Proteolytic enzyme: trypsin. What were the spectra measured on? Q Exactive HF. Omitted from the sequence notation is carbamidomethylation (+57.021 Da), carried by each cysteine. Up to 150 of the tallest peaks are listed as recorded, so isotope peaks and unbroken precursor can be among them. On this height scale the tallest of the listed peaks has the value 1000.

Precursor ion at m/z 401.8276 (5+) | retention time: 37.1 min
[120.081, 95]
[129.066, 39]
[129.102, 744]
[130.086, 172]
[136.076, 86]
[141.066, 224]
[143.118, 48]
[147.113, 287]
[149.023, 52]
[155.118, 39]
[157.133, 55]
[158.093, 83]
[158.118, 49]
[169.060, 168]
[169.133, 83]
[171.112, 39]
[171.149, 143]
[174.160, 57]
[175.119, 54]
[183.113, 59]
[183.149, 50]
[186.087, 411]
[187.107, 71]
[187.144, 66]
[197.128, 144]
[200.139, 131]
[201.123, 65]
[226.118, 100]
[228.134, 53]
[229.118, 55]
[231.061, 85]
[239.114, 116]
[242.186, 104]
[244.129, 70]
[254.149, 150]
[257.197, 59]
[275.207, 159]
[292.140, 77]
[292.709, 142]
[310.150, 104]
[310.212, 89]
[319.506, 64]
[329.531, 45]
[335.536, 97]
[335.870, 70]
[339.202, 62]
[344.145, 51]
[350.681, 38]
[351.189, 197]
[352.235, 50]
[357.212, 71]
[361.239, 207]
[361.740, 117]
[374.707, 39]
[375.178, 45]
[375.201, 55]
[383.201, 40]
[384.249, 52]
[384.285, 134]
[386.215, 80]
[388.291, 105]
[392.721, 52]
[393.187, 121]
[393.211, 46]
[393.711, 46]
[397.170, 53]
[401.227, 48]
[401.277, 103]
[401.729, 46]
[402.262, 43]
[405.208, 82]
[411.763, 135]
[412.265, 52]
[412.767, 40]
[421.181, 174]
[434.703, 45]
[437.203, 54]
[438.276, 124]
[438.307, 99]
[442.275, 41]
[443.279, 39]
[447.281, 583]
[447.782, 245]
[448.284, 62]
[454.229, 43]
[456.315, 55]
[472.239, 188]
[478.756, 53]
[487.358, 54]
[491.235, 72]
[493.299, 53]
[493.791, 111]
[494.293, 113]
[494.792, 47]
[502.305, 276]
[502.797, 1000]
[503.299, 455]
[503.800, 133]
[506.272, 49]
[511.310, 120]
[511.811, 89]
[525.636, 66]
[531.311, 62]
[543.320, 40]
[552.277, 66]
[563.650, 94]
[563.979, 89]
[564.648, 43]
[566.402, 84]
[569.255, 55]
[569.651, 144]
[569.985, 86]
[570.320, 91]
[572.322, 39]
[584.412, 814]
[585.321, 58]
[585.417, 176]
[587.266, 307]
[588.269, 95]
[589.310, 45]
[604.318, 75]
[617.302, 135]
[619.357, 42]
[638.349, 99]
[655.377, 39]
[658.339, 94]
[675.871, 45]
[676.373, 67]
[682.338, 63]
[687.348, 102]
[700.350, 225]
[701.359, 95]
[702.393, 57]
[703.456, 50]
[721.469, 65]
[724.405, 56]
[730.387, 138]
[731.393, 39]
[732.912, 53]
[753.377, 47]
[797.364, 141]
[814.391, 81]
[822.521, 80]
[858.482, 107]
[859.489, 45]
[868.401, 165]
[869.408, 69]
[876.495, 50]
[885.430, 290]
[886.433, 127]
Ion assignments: y1 +K = 147.113 | y2 +K = 275.207 | y3 +I = 388.291 | y4 +V = 487.358 | y5 +P = 584.412 | y5++ = 292.709 | y6 +H = 721.469 | y6++ = 361.239 | y7 +T = 822.521 | y7++ = 411.763 | y8++ +A = 447.281 | y9++ +Q = 511.310 | y12++ +DDV = 675.871 | y14+++ +KL = 531.311 | y15+++ +D = 569.651 | b2 +AN = 186.087 | b6 = 655.377 | b8 +DD = 885.430 | y1-H2O = 129.102 | y1-NH3 = 130.086 | y2-H2O = 257.197 | y8-H2O++ = 438.276 | y9-H2O++ = 502.305 | y9-NH3++ = 502.797 | b2-NH3 = 169.060 | b4-NH3 = 397.170 | b6-NH3 = 638.349 | b7-NH3 = 753.377 | b8-NH3 = 868.401 | b8-NH3++ = 434.703 | a2 = 158.093 | PV-CO internal = 169.133 | PV internal = 197.128 | NI-CO internal = 200.139 | ID-CO internal = 201.123 | NI internal = 228.134 | ID internal = 229.118 | DD internal = 231.061 | TH internal = 239.114 | KL internal = 242.186 | DK internal = 244.129 | ATH-H2O internal = 292.140 | ATH internal = 310.150 | PVI internal = 310.212 | LDD internal = 344.145 | IDK internal = 357.212 | PVIK internal = 438.307 | DKLD internal = 472.239 | y6++ isotope = 361.740 | y7++ isotope = 412.265 | y7++ 2nd isotope = 412.767 | y8++ isotope = 447.782 | y8++ 2nd isotope = 448.284 | y9-NH3++ isotope = 503.299 | y9-NH3++ 2nd isotope = 503.800 | y9++ isotope = 511.811 | y15+++ isotope = 569.985 | y15+++ 2nd isotope = 570.320 | y5 isotope = 585.417 | y12++ isotope = 676.373 | b8-NH3 isotope = 869.408 | b8 isotope = 886.433
Proposed sequence: ANIDKLDDVQATHPVIKK (firm, 99%)
Share of listed intensity explained: 60%
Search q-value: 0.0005
Protein: DNA helicase (chd9, A0A165BUG4)
Residues the ladder does not order: A1-N2, K5-L6